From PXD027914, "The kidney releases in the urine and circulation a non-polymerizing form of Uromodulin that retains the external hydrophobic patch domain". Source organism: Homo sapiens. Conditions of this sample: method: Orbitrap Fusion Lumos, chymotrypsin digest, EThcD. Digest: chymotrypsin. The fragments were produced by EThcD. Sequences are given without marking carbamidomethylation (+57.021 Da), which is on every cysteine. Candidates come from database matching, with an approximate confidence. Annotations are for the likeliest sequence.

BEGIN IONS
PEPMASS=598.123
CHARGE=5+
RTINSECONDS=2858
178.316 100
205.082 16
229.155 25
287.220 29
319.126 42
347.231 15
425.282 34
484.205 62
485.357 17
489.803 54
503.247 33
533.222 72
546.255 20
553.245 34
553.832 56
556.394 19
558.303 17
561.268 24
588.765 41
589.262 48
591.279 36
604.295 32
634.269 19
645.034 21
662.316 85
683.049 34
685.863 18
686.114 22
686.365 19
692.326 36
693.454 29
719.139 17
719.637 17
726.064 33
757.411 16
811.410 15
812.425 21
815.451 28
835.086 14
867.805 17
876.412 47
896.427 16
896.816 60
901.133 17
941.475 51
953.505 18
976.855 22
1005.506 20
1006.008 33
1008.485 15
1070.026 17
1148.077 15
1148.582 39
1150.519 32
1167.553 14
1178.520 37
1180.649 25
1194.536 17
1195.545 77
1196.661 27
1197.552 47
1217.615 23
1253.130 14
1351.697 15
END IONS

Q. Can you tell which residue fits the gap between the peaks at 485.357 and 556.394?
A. A residue mass of 71.037, that of alanine (A), matches the observed gap of 71.037.

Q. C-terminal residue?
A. That is leucine or isoleucine (L/I).

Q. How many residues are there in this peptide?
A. 28 residues.

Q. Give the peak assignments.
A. 229.155: y2, 757.411: y8, 812.425: z9, 941.475: z10, 1005.506: z20(2+), 1070.026: z21(2+), 1148.077: z22(2+), 811.410: z23(3+), 835.086: z24(3+), 901.133: z26(3+), 287.220: c2, 485.357: c4, 556.394: c5, 693.454: c6, 347.231: c6(2+), 425.282: c7(2+), 489.803: c8(2+), 553.832: c9(2+), 645.034: c17(3+), 683.049: c18(3+), 726.064: c19(3+), 867.805: c24(3+), 896.816: c25(3+), 1006.008: z20(2+)+i, 1148.582: z22(2+)+i

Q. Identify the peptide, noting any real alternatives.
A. LRVVAHREQREGSLQVGNEAPVTGSSPL [99%]